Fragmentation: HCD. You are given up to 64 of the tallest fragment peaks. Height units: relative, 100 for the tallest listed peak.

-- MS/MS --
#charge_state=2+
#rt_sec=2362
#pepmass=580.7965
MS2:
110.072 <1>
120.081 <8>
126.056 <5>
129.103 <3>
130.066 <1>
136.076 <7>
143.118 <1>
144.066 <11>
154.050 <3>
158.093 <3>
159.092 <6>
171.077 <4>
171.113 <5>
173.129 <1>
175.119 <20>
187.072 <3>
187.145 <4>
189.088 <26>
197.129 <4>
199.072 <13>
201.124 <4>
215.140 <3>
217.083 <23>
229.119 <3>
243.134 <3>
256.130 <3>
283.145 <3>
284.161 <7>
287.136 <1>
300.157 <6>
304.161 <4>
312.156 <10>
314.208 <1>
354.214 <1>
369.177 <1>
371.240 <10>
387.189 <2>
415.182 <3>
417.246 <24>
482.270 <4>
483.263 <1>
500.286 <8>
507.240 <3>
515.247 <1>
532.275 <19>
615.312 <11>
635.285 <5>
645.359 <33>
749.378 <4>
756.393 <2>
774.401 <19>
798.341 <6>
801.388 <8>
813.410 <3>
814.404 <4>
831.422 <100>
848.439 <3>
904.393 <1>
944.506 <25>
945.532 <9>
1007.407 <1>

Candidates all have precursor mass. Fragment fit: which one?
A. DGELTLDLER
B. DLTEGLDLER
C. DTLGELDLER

C, i.e. DTLGELDLER.

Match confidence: 99%
Ion assignments:
ion	m/z
y7	831.42
y5	645.36
a2	189.09
y8	944.51
y3	417.25
b2	217.08
y1	175.12
y6	774.40
y4	532.28
b2-H2O	199.07
b3-H2O	312.16
int. LGE	300.16
int. LG	171.11
int. TL-CO	187.15
int. TL-H2O	197.13
y7-NH3	814.40
int. LD-CO	201.12
y2	304.16
int. GE	187.07
y7-H2O	813.41
int. GELD	415.18
int. EL	243.13
y1-NH3	158.09
int. LD	229.12
int. TL	215.14
y6-H2O	756.39
b4	387.19
int. LG-CO	143.12
b4-H2O	369.18
y2-NH3	287.14
y4-NH3	515.25